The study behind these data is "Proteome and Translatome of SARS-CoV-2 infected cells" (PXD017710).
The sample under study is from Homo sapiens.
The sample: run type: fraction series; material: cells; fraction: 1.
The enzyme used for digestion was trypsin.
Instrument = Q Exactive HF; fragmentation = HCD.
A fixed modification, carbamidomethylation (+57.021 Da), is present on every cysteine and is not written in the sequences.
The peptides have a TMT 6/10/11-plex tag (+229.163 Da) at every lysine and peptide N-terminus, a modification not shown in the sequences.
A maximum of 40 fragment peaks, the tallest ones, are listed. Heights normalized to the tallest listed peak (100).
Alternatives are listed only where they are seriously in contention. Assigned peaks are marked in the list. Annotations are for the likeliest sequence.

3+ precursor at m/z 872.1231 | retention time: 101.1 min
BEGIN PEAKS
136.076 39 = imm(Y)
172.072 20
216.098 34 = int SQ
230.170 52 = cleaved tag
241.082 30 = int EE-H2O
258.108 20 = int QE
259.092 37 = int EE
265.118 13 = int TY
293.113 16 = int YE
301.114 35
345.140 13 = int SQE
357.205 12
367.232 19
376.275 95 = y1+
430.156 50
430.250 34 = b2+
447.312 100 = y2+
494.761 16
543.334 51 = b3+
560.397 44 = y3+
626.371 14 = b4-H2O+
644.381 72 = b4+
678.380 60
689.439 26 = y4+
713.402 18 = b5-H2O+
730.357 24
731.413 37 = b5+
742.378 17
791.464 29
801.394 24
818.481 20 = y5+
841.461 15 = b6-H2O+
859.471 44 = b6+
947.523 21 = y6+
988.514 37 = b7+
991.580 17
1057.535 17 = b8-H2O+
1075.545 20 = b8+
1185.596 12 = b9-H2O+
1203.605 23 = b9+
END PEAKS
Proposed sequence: AELTSQESQISTYEEELAK (0.99)
Chemical formula: C107[13C]8H186N24[15N]2O42; Monoisotopic mass: 2613.3427 Da; Bond coverage: 14 of 18; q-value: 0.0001; Source protein: Epidermal growth factor receptor substrate 15 (EPS15, P42566); Order not shown by the fragments: A1-E2, I10-Y13